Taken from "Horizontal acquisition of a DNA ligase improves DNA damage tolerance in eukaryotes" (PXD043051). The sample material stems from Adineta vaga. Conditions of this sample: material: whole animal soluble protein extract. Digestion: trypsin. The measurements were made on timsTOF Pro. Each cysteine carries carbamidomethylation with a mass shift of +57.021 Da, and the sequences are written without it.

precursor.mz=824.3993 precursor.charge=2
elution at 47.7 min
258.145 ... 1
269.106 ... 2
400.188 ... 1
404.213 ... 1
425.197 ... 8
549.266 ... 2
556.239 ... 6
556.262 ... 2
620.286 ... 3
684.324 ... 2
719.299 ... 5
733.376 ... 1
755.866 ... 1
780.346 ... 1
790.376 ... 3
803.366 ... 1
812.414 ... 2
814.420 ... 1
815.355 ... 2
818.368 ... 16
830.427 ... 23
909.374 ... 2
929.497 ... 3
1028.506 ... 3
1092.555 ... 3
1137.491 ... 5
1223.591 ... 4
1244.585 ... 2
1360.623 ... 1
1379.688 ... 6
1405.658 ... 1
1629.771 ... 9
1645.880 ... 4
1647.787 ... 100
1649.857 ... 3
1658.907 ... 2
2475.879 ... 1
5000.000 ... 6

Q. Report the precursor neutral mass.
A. The expression (m/z − 1.00728) × 2 evaluates to 1646.784 Da.

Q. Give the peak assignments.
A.
y2-NH3 258.145
b2 269.106
y3 404.213
b4 425.197
b5 556.239
PLTDE internal 556.262
y5 620.286
PLTDEQ internal 684.324
b6 719.299
y6 733.376
y13 2+ 755.866
a7 790.376
y7-H2O 812.414
b7 818.368
y7 830.427
y8 929.497
b9 1028.506
y9 1092.555
y10 1223.591
b11 1244.585
y12 1379.688
prec 1647.787

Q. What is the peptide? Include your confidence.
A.
1. HMGVMYVPLTDEQK (99%)

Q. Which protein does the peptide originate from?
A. Exportin-4 (XAT740_LOCUS12863, A0A814GDH5, Adineta ricciae), residues 1366 to 1379 (other genes whose proteins hold it: 2).